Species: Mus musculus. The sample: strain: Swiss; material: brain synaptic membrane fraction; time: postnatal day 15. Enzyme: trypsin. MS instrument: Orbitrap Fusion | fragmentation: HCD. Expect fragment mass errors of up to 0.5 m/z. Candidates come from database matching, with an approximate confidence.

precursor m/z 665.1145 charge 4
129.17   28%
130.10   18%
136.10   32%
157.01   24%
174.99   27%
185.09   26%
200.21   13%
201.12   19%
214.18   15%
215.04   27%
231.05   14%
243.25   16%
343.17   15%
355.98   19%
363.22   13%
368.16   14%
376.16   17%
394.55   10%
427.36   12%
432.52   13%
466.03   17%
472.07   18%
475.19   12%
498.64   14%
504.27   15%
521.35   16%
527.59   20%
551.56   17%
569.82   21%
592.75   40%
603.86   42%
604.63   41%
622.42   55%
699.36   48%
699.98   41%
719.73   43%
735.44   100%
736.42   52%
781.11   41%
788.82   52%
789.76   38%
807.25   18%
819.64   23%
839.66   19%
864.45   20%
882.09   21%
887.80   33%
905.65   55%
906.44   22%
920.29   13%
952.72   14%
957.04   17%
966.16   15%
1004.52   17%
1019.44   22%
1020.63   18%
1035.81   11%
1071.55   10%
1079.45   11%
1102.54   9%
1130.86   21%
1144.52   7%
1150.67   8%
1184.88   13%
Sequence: VASKDRGDLLEVNLQNGILFVNSR (0.99)
Calculated mass: 2656.4297 Da
Backbone bonds with an ion: 10 of 23
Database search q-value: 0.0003
Peaks accounted for:
y1: 174.99
y3: 376.16
y4: 475.19
y5: 622.42
y6: 735.44
y9: 1019.44
y19++: 1079.45
y19+++: 719.73
b9++: 472.07
b11++: 592.75
b13++: 699.36
b4-H2O or y6++: 368.16
y8 or b17++: 905.65
y6 M+1: 736.42
y9 M+1: 1020.63